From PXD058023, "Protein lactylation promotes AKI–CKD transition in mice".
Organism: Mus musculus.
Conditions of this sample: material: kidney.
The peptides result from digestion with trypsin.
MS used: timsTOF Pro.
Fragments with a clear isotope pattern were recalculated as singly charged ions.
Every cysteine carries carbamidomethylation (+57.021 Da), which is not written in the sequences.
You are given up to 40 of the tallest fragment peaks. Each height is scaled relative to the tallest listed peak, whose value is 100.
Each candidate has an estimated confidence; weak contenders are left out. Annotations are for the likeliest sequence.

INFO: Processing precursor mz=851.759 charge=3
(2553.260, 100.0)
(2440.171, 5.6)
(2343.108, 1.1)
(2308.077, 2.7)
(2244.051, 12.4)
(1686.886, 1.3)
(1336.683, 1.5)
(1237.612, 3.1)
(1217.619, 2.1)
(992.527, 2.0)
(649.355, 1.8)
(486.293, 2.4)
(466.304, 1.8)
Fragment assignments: none made
Rank 1: not identified